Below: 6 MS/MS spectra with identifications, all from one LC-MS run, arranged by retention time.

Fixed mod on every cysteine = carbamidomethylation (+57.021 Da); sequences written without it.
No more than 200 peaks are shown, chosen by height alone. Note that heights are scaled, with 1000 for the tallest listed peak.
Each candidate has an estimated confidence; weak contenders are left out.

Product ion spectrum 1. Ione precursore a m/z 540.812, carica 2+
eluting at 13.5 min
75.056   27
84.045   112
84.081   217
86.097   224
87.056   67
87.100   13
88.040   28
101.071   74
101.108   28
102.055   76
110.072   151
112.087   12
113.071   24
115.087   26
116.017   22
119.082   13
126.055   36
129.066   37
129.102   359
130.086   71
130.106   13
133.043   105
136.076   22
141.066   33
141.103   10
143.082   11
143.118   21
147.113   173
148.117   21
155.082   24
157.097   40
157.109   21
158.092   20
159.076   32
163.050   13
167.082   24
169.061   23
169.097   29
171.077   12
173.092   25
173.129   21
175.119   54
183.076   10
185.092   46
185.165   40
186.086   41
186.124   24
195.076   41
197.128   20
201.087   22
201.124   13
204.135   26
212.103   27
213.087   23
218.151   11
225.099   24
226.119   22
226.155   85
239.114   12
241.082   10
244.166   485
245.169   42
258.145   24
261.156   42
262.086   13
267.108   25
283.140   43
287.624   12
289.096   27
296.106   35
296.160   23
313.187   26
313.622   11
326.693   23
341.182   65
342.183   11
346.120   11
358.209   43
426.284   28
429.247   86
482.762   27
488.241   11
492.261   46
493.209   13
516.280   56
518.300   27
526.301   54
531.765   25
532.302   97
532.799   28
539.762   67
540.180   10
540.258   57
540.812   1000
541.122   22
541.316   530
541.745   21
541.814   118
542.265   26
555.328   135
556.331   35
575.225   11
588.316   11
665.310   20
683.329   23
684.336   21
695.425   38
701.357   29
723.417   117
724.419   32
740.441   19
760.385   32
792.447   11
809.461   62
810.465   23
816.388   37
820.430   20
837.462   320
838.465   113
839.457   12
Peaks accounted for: 147.113 y1, 244.166 y2, 358.209 y3, 429.247 y4, 526.301 y5, 426.284 b4, 555.328 b5, 326.693 b6²⁺, 723.417 b7, 837.462 b8, 129.102 y1-H2O, 130.086 y1-NH3, 226.155 y2-H2O, 341.182 y3-NH3, 820.430 b8-NH3, 695.425 a7, 809.461 a8, 532.302 prec-NH3²⁺, 540.812 prec²⁺, 283.140 internal-PAN, 84.045 imm. E-H2O, 84.081 imm. K-NH3, 87.056 imm. N, 101.108 imm. K, 102.055 imm. E, 112.087 imm. R-NH3, 130.106 y1-H2O isotope, 148.117 y1 isotope, 245.169 y2 isotope, 342.183 y3-NH3 isotope, 532.799 prec-NH3²⁺ isotope, 541.316 prec²⁺ isotope, 541.814 prec²⁺ 2nd isotope, 556.331 b5 isotope, 724.419 b7 isotope, 810.465 a8 isotope, 838.465 b8 isotope
Call: RVAVEPANPK
Confidence in the match: high
Formula: C47H81N15O14; Calculated mass: 1079.6087 Da; From protein: Elongation factor 2 (GL50803_0017570, A8BU59); Residues the ladder does not order: R1-V4

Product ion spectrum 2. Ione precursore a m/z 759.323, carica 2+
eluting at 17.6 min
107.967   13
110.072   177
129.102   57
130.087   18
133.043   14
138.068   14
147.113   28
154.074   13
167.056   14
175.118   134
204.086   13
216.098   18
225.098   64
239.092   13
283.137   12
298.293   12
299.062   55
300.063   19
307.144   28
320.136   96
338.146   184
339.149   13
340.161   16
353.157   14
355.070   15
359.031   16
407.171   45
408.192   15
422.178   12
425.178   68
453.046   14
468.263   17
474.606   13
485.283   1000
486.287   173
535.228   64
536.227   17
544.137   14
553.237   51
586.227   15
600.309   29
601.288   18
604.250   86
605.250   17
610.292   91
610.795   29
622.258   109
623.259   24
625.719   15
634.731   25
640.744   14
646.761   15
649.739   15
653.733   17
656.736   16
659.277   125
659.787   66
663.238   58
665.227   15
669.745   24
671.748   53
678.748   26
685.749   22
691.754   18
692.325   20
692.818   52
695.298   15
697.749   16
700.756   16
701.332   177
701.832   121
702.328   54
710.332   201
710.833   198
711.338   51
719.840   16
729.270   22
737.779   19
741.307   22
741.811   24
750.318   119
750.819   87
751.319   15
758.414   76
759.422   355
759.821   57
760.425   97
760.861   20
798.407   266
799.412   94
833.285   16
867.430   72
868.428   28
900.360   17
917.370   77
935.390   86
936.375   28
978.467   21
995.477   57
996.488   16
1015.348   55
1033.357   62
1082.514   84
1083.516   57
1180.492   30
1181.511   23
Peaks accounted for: 175.118 y1, 485.283 y4, 600.309 y5, 798.407 y7, 1180.492 y10, 659.277 y11²⁺, 338.146 b3, 425.178 b4, 553.237 b5, 1033.357 b9, 867.430 y8-H3PO4, 995.477 y9-H3PO4, 1082.514 y10-H3PO4, 610.292 y11-H3PO4²⁺, 320.136 b3-H2O, 407.171 b4-H2O, 535.228 b5-H2O, 622.258 b6-H3PO4, 935.390 b9-H3PO4, 1015.348 b9-H2O, 710.332 prec-H3PO4²⁺, 750.318 prec-H2O²⁺, 216.098 internal-SQ, 225.098 internal-HS, 353.157 internal-HSQ, 110.072 imm. H, 339.149 b3 isotope, 486.287 y4 isotope, 536.227 b5-H2O isotope, 610.795 y11-H3PO4²⁺ isotope, 623.259 b6-H3PO4 isotope, 710.833 prec-H3PO4²⁺ isotope, 711.338 prec-H3PO4²⁺ 2nd isotope, 750.819 prec-H2O²⁺ isotope, 751.319 prec-H2O²⁺ 2nd isotope, 799.412 y7 isotope, 868.428 y8-H3PO4 isotope, 996.488 y9-H3PO4 isotope, 1083.516 y10-H3PO4 isotope
Call: EAHSQS(+79.97)PTDPNVR
Confidence in the match: high
Formula: C58H93N20O26P; Calculated mass: 1516.6308 Da; From protein: Ankyrin repeat protein 3 (GL50803_0061564, A0A644EY11); Residues the ladder does not order: E1-A2, P7-T8, P10-V12

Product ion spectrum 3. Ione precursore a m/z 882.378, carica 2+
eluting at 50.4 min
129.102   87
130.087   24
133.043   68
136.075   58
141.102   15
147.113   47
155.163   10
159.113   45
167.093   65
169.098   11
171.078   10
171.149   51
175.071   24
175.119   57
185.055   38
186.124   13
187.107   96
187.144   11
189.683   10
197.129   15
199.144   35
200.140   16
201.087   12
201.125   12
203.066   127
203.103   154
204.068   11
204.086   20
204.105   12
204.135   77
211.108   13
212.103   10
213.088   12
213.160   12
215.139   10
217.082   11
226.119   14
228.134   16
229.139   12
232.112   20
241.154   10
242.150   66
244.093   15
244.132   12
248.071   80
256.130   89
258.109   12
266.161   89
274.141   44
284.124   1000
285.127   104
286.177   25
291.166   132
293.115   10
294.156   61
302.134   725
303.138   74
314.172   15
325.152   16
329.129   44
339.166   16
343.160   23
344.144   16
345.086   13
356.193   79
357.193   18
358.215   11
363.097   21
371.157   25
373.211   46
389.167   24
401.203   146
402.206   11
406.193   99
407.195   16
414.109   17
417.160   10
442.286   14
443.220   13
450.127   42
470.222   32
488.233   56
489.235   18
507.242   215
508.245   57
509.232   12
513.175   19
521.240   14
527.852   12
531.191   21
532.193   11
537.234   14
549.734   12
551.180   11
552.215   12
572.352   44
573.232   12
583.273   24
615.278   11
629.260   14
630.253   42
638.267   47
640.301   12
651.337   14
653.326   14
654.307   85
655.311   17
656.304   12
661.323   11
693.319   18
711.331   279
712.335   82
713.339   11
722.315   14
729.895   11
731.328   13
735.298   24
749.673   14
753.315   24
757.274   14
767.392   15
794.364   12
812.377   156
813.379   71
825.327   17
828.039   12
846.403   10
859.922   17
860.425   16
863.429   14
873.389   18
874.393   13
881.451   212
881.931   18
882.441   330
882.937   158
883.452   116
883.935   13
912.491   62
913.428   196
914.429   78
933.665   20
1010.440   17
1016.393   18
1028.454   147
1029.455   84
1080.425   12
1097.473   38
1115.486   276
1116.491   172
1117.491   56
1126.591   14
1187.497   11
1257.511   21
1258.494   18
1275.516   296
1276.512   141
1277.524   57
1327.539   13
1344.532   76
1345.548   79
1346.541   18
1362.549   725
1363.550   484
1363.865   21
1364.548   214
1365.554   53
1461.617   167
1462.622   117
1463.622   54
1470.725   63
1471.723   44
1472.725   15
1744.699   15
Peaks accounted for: 147.113 y1, 204.135 y2, 291.166 y3, 406.193 y4, 507.242 y5, 654.307 y6, 711.331 y7, 812.377 y8, 913.428 y9, 1028.454 y10, 1115.486 y11, 1275.516 y12, 638.267 y12²⁺, 1362.549 y13, 1461.617 y14, 203.066 b2, 302.134 b3, 401.203 b4, 488.233 b5, 735.298 b7, 129.102 y1-H2O, 130.087 y1-NH3, 186.124 y2-H2O, 187.107 y2-NH3, 389.167 y4-NH3, 693.319 y7-H2O, 794.364 y8-H2O, 1010.440 y10-H2O, 1097.473 y11-H2O, 549.734 y11-NH3²⁺, 1257.511 y12-H2O, 1258.494 y12-NH3, 629.260 y12-H2O²⁺, 1344.532 y13-H2O, 185.055 b2-H2O, 284.124 b3-H2O, 470.222 b5-H2O, 630.253 b6-H2O, 175.071 a2, 274.141 a3, 373.211 a4, 171.149 internal-VV-CO, 199.144 internal-VV, 203.103 internal-TT, 217.082 internal-DT, 248.071 internal-SC, 286.177 internal-SVV, 345.086 internal-CSD-H2O, 363.097 internal-CSD, 407.195 internal-TTGF, 450.127 internal-SCSD, 133.043 imm. C(cam), 204.068 b2 isotope, 204.105 internal-TT isotope, 285.127 b3-H2O isotope, 303.138 b3 isotope, 402.206 b4 isotope, 489.235 b5 isotope, 508.245 y5 isotope, 655.311 y6 isotope, 712.335 y7 isotope, 713.339 y7 2nd isotope, 813.379 y8 isotope, 914.429 y9 isotope, 1029.455 y10 isotope, 1116.491 y11 isotope, 1117.491 y11 2nd isotope, 1276.512 y12 isotope, 1277.524 y12 2nd isotope, 1363.550 y13 isotope, 1364.548 y13 2nd isotope, 1365.554 y13 3rd isotope, 1462.622 y14 isotope, 1463.622 y14 2nd isotope
Call: DSVVSCSDTTGFTDSGK picked at isotope +1
Confidence in the match: high
Formula: C70H111N19O32S; Calculated mass: 1761.7363 Da; Residues the ladder does not order: D1-S2

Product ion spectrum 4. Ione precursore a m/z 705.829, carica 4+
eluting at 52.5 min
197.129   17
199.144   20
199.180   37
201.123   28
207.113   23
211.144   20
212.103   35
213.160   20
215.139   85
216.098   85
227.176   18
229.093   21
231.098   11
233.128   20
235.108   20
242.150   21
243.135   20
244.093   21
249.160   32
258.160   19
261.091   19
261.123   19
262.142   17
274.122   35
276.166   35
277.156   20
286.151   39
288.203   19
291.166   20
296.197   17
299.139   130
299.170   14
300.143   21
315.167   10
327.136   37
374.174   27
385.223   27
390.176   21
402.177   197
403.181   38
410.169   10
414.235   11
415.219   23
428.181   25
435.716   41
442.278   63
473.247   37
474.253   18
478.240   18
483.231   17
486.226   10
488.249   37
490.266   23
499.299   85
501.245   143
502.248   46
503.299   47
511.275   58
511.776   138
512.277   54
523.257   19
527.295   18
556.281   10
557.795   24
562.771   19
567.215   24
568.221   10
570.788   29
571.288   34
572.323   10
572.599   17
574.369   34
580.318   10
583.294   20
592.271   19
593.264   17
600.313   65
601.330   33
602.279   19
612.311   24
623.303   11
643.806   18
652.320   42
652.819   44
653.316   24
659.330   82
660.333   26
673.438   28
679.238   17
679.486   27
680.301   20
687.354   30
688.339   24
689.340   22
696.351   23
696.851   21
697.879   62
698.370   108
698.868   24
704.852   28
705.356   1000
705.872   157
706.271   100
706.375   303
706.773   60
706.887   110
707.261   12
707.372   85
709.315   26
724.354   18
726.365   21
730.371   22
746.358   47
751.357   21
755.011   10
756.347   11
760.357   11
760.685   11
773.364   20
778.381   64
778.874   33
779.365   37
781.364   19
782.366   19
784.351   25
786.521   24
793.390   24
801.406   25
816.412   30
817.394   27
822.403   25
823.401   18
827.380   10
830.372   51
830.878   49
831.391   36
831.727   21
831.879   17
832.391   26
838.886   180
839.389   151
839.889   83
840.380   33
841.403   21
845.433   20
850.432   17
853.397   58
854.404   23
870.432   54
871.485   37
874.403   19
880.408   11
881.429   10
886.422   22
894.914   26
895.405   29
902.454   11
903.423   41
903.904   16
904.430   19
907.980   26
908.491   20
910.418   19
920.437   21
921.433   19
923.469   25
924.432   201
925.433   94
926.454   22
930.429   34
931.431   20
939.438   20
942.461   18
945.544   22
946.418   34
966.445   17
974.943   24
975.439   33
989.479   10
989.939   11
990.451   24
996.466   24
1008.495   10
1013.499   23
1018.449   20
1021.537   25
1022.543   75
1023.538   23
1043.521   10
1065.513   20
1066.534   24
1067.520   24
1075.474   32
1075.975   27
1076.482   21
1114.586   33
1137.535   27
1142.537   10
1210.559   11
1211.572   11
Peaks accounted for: 288.203 y2, 442.278 y4, 499.299 y5, 659.330 y6, 773.364 y7, 870.432 y8, 435.716 y8²⁺, 838.886 y14²⁺, 903.423 y15²⁺, 1075.474 y19²⁺, 831.391 y22³⁺, 327.136 b2, 428.181 b3, 841.403 b7, 942.461 b8, 1013.499 b9, 1142.537 b10, 894.914 b15²⁺, 974.943 b16²⁺, 756.347 y7-NH3, 853.397 y8-NH3, 781.364 y13-H2O²⁺, 830.372 y14-NH3²⁺, 930.429 y16-NH3²⁺, 410.169 b3-H2O, 523.257 b4-H2O, 924.432 b8-H2O, 996.466 b9-NH3, 562.771 b10-H2O²⁺, 886.422 b15-NH3²⁺, 966.445 b16-NH3²⁺, 299.139 a2, 212.103 internal-GPG, 414.235 internal-IKGD, 300.143 a2 isotope, 660.333 y6 isotope, 830.878 y14-NH3²⁺ isotope, 831.727 y22³⁺ isotope, 839.389 y14²⁺ isotope, 839.889 y14²⁺ 2nd isotope, 854.404 y8-NH3 isotope, 925.433 b8-H2O isotope, 975.439 b16²⁺ isotope, 1075.975 y19²⁺ isotope, 1076.482 y19²⁺ 2nd isotope
Call: YYTIKGDTAEPTREYCPNCGPGIR picked at isotope +2
Confidence in the match: fairly high
Formula: C121H184N34O40S2; Calculated mass: 2817.2850 Da; From protein: Ribosomal protein S27a (GL50803_0016298, A8BNY1); Residues the ladder does not order: I4-K5, G6-D7, P11-Y15, P21-G22, I23-R24

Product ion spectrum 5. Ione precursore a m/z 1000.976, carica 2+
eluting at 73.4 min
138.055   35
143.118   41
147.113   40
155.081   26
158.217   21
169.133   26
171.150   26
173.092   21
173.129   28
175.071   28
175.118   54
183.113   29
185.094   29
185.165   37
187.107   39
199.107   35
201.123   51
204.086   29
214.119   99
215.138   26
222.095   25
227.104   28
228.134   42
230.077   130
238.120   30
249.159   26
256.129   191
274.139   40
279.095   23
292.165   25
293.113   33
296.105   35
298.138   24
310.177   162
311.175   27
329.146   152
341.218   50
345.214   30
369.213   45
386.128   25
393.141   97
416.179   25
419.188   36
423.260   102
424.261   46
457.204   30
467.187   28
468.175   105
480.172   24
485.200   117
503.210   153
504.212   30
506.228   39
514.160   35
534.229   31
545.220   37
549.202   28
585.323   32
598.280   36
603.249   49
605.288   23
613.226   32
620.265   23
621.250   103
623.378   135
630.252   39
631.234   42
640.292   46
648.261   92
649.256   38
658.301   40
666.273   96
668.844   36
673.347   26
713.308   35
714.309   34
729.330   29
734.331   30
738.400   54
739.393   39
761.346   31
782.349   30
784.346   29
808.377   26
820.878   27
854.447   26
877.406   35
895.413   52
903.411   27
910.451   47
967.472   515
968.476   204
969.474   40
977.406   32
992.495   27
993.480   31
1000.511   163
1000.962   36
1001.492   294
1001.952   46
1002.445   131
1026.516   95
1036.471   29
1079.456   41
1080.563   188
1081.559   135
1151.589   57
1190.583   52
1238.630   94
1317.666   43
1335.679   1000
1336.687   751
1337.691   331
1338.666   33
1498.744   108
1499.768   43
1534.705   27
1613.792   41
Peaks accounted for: 147.113 y1, 310.177 y2, 423.260 y3, 623.378 y5, 738.400 y6, 910.451 y8, 967.472 y9, 1080.563 y10, 1151.589 y11, 1238.630 y12, 1335.679 y13, 1498.744 y14, 175.071 b2, 274.139 b3, 503.210 b5, 666.273 b6, 292.165 y2-H2O, 1317.666 y13-H2O, 256.129 b3-H2O, 485.200 b5-H2O, 648.261 b6-H2O, 173.129 internal-SI-CO, 183.113 internal-SI-H2O, 185.094 internal-PS, 187.107 internal-SV, 201.123 internal-SI, 214.119 internal-VN, 228.134 internal-IGG, 230.077 internal-ND, 329.146 internal-VND, 369.213 internal-PSAI, 393.141 internal-NDY, 416.179 internal-SVND, 424.261 y3 isotope, 504.212 b5 isotope, 968.476 y9 isotope, 969.474 y9 2nd isotope, 1081.559 y10 isotope, 1336.687 y13 isotope, 1337.691 y13 2nd isotope
Call: SSVNDYPSAIGGDDSIIYK
Confidence in the match: high
Formula: C87H133N21O33; Calculated mass: 1999.9375 Da; From protein: FACT complex subunit (GL50803_0017430, A8BD57); Residues the ladder does not order: N4-D5, G12-D13, S15-I16

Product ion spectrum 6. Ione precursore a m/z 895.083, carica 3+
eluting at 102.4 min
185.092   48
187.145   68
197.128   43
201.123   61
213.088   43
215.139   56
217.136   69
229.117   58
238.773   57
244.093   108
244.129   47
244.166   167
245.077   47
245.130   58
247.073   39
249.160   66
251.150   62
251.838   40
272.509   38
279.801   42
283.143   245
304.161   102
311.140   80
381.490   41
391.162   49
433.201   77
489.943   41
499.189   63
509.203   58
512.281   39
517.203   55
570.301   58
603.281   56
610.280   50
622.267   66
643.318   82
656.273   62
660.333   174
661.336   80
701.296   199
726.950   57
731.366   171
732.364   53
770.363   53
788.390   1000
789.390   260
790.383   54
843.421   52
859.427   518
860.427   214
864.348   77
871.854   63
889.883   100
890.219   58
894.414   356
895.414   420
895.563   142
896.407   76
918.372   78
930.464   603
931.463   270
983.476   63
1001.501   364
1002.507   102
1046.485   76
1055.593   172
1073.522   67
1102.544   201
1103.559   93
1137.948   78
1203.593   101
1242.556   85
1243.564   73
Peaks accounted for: 304.161 y2, 433.201 y3, 660.333 y5, 731.366 y6, 788.390 y7, 859.427 y8, 930.464 y9, 1001.501 y10, 1102.544 y11, 1203.593 y12, 311.140 b2, 701.296 b5, 864.348 b6, 983.476 y10-H2O, 918.372 b7-NH3, 283.143 a2, 187.145 internal-TL-CO, 197.128 internal-TL-H2O, 201.123 internal-LS, 215.139 internal-TL, 244.093 internal-EN, 244.129 internal-TAA, 391.162 internal-FEN, 661.336 y5 isotope, 732.364 y6 isotope, 789.390 y7 isotope, 860.427 y8 isotope, 931.463 y9 isotope, 1002.507 y10 isotope
Call: YFENFYATLSNETTAAAGANLEER picked at isotope +1
Confidence in the match: high
Formula: C118H172N30O42; Calculated mass: 2681.2245 Da; From protein: Uncharacterized protein (GL50803_0017249, A8BAF5); Residues the ladder does not order: Y1-F2, E3-F5, A7-E12, N20-L21, E23-R24

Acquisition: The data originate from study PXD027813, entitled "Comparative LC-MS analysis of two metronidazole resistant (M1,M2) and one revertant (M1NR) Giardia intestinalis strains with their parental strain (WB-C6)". The sample was taken from Giardia lamblia ATCC 50803. Sample details: material: trophozoite cells; medium: TYI-S-33; strain: WB-C6; genotype: parental, metronidazole sensitive. Protease used: trypsin. Spectra were recorded on Q Exactive Plus using HCD fragmentation.